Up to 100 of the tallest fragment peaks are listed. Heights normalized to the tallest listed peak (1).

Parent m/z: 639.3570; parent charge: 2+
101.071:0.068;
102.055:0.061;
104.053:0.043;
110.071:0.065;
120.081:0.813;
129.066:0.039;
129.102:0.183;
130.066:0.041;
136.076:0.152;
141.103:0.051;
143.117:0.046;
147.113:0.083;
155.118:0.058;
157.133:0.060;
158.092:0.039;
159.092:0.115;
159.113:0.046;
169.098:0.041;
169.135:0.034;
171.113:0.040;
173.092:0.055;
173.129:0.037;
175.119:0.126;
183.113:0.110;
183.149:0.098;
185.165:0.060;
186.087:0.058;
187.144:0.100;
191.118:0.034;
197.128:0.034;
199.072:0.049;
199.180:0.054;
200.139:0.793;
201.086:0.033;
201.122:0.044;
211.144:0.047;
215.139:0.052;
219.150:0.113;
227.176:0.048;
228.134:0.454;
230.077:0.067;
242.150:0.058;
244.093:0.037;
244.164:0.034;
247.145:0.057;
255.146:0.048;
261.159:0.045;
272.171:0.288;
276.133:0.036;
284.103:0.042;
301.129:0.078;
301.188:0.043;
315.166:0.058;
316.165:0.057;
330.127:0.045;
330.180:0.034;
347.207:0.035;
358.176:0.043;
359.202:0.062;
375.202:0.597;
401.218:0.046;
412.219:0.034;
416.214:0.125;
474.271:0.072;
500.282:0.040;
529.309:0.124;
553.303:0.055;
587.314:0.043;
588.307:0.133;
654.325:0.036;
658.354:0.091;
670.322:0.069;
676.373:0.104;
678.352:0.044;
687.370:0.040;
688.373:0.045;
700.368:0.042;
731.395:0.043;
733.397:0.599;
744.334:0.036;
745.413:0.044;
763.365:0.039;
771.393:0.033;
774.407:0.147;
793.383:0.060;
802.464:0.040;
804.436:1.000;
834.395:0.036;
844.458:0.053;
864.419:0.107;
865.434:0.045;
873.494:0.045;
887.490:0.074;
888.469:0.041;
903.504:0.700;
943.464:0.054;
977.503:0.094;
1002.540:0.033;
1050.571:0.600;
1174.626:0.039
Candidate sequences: {"NLFVAGFIGSPR": 0.90, "NLFVAGFLGSPR": 0.10}
I/L variants: identical fragment masses.
PTMs: none; Elemental formula: C60H92N16O15; Theoretical neutral mass: 1276.6928 Da; Bonds covered: 9 of 11
Ions assigned, taking the likeliest candidate:
- 101.071: AG-28 internal
- 120.081: Imm-F
- 129.066: AG internal
- 143.117: VA-28 internal
- 158.092: y1-17
- 171.113: VA internal
- 175.119: y1
- 200.139: a2
- 219.150: FV-28 internal
- 228.134: b2
- 247.145: FV internal
- 255.146: y2-17
- 261.159: LF internal
- 272.171: y2
- 276.133: AGF internal
- 330.180: y6-17^2
- 347.207: a3
- 358.176: b3-17
- 359.202: y3
- 375.202: b3
- 474.271: b4
- 529.309: y5
- 676.373: y6
- 733.397: y7
- 804.436: y8
- 903.504: y9
- 1050.571: y10

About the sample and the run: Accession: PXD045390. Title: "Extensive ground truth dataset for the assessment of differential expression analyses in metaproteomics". For digestion, trypsin was used. The instrument was Orbitrap Exploris 480, and the fragmentation method was HCD.